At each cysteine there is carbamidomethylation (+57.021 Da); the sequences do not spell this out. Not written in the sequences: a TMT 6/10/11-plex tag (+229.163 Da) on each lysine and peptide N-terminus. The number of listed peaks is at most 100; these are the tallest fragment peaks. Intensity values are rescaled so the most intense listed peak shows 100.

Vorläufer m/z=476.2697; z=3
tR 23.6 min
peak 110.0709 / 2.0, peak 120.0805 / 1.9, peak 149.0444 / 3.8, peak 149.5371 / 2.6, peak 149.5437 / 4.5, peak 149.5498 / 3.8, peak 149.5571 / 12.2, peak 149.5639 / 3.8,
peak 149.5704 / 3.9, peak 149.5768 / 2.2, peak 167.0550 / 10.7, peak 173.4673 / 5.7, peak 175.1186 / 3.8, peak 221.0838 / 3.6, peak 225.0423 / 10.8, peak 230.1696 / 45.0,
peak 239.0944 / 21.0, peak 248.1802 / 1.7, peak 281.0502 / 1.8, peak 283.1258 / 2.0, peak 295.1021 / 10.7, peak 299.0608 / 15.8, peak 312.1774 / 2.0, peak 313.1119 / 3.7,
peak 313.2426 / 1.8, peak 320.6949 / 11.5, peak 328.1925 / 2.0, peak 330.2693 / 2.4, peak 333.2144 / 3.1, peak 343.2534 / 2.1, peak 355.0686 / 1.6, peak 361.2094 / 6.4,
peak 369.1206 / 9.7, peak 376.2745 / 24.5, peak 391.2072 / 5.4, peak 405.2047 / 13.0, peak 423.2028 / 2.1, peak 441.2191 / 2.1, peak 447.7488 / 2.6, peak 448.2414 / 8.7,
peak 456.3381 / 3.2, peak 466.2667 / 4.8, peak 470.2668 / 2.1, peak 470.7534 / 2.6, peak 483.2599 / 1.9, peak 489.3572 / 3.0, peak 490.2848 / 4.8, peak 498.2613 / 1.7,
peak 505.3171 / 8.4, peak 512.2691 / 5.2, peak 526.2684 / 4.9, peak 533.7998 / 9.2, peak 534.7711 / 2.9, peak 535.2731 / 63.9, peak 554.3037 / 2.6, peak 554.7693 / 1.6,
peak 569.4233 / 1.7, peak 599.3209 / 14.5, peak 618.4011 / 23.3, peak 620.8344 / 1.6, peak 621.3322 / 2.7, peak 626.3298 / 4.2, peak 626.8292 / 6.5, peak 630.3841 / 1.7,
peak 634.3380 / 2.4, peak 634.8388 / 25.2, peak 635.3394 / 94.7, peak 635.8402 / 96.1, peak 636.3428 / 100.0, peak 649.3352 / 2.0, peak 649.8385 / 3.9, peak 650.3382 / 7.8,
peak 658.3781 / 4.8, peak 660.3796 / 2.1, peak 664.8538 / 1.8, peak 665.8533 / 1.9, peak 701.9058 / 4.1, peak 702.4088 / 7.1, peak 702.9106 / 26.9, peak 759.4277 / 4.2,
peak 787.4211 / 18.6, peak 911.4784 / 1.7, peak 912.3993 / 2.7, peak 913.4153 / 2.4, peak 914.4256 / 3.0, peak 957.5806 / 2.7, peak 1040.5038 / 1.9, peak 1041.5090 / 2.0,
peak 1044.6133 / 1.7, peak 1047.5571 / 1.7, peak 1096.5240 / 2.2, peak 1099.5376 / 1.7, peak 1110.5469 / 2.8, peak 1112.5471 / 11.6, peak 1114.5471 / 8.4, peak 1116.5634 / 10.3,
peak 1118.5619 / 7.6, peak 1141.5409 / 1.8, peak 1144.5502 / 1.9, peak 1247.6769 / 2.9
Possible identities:
1. MSPLEIEK with a sodium ion in place of a proton (+21.982 Da) (unlocalised) 0.40
Measured neutral mass: 1425.787 Da
Labelled peaks: 230.1696 [cleaved tag]; 333.2144 [a1]; 361.2094 [b1]; 376.2745 [y1]; 448.2414 [b2]; 470.2668 [parent-H2O^3]; 490.2848 [y6^2]; 505.3171 [y2]; 533.7998 [y7^2]; 618.4011 [y3]; 630.3841 [a4]; 658.3781 [b4]

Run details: The sample derives from Thermochaetoides thermophila. The sample: strain: CGMCC 3.17990; material: mycelium; medium: CCM medium; time: 3 days growth; temperature: 30, 50 and 55 °C mixed in one TMT set; fraction: 1. Digested with trypsin. Mass spectrometer Q Exactive Plus, fragmentation HCD.